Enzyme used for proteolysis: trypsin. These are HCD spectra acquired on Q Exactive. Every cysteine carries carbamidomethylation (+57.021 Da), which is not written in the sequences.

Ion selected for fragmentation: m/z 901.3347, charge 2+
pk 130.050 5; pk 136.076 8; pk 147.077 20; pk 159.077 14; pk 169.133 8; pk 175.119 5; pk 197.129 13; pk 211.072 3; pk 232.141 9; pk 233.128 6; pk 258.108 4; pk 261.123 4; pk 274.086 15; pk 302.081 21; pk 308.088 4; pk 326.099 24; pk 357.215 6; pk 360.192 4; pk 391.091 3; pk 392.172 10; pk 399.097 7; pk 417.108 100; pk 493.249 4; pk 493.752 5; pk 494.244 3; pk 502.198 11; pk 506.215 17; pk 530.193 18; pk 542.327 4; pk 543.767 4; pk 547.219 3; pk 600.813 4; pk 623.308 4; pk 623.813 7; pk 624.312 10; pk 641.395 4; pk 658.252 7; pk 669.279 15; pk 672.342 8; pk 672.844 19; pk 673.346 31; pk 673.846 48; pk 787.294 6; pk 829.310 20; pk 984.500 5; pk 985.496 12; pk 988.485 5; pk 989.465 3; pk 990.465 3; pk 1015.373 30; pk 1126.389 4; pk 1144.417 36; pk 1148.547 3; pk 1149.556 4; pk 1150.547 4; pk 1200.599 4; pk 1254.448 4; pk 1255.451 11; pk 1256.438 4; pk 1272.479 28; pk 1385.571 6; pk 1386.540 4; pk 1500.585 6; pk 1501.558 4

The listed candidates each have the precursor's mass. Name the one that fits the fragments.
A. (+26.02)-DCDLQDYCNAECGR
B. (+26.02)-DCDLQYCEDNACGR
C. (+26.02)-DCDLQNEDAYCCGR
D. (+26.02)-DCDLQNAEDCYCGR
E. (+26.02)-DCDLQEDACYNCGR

E; (+26.02)-DCDLQEDACYNCGR. The b and y ions that match come to 11 for A, 11 for B, 11 for C, 11 for D and 16 for E.

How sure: 0.85
Assignments:
136.08: Y immonium
175.12: y1
232.14: y2
258.11: internal QE
274.09: a2
302.08: b2
392.17: y3
399.10: b3-H2O
417.11: b3
502.20: a4
506.22: y4
530.19: b4
658.25: b5
669.28: y5
787.29: b6
829.31: y6
1015.37: y8
1144.42: y9
1255.45: y10-NH3
1272.48: y10
1385.57: y11
1500.59: y12